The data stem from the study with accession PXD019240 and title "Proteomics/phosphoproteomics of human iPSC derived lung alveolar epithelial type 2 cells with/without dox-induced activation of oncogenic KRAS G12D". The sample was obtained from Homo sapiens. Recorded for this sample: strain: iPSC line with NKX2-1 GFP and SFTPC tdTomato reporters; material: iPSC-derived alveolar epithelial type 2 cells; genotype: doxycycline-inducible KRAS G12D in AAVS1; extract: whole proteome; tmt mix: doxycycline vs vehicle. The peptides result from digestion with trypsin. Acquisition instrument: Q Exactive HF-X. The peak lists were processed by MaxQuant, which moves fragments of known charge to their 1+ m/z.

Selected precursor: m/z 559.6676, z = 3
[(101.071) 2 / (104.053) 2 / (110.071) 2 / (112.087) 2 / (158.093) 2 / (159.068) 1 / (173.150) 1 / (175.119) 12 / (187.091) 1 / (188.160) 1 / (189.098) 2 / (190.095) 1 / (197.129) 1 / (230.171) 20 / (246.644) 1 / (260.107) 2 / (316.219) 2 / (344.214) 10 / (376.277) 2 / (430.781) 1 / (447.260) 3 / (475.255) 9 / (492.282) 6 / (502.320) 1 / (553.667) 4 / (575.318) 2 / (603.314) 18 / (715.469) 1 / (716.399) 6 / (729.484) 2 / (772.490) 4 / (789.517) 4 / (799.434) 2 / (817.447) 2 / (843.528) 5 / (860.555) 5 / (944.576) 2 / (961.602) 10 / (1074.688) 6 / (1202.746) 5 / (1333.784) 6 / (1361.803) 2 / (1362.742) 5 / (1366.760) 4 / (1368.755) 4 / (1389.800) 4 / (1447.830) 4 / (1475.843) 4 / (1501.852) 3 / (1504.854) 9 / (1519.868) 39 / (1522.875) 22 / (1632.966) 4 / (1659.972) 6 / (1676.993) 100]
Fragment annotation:
175.119: y1+
789.517: y5+
860.555: y6+
430.781: y6++
961.602: y7+
1074.688: y8+
1202.746: y9+
1333.784: y10+
344.214: b1+
475.255: b2+
603.314: b3+
716.399: b4+
817.447: b5+
1389.800: b9+
158.093: y1-NH3+
715.469: y4-NH3+
772.490: y5-NH3+
843.528: y6-NH3+
944.576: y7-NH3+
799.434: b5-H2O+
316.219: a1+
447.260: a2+
575.318: a3+
1361.803: a9+
553.667: p-H2O+++
1676.993: p+
502.320: internal GSK[TMT6plex]
101.071: immonium Q
104.053: immonium M
112.087: immonium R-NH3
230.171: tag ion
Candidate: [TMT6plex]-NMQLTAGSK[TMT6plex]LR (confidence 0.99)
Theoretical neutral mass: 1675.9809 Da | Error: +0.0 ppm | Bonds covered: 8 of 10 | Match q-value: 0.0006 | Observed mass: 1675.981 Da | Residues whose order the peaks leave open: G7-K9